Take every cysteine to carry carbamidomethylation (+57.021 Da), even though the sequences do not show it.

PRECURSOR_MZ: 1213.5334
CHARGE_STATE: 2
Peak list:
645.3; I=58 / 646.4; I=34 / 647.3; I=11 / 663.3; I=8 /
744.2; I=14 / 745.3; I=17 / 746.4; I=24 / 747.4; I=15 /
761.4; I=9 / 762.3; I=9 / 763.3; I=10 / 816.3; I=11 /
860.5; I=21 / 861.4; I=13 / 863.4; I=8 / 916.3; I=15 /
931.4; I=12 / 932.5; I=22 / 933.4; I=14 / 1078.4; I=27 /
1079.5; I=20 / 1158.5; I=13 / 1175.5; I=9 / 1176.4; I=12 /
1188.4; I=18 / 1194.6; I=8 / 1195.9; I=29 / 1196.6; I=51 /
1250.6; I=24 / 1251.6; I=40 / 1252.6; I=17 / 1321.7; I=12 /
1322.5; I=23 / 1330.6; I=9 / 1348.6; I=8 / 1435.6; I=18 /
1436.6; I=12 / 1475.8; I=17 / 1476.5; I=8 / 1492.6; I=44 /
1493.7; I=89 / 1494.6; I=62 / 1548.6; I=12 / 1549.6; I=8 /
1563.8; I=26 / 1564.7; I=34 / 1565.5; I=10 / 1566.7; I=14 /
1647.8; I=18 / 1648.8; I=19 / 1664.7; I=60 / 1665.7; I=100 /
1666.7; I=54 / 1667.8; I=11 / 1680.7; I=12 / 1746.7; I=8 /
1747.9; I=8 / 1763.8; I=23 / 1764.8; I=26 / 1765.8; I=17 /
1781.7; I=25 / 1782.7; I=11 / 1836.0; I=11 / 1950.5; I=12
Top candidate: CCGVNAVTAGNAGDFAN(deam)TPNWTK, probability 60%; else CCGVNAVTAGN(deam)AGDFANTPNWTK, probability 10%; else something else, probability 30%
The site of the modification is ambiguous.
Peak labels under the best match: 1665.7 y16+; 1493.7 y14+; 645.3 y5+ or b6-NH3+; 1666.7 y16+ M+1; 1251.6 y11+; 1564.7 y15+; 1764.8 y17+; 1781.7 b18+; 746.4 y6+; 1763.8 b18-H2O+; 1322.5 y12+; 932.5 y8+; 1647.8 y16-H2O+; 1765.8 y17+ M+1; 1252.6 y11+ M+1; 916.3 b9-NH3+; 747.4 y6+ M+1; 744.2 b7-NH3+; 933.4 b9+; 861.4 y7+; 1158.5 b12-NH3+; 1436.6 y13+; 1680.7 b17+; 1176.4 y10-H2O+; 1548.6 b16-NH3+; 1782.7 b18+ M+1; 1836.0 y18+; 1565.5 y15+ M+1; 761.4 b7+; 1175.5 b12+; 1330.6 b14-NH3+; 1476.5 b15-H2O+ or y14-NH3+; 1549.6 b16-NH3+ M+1; 1746.7 y17-H2O+; 1194.6 y10+

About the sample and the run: Sample species: Magallana gigas. Sample conditions: material: gill mitochondria; extract: phosphoprotein-enriched mitochondrial proteins. enzyme=trypsin. Low-resolution MS/MS; allow 0.5 m/z on fragment masses.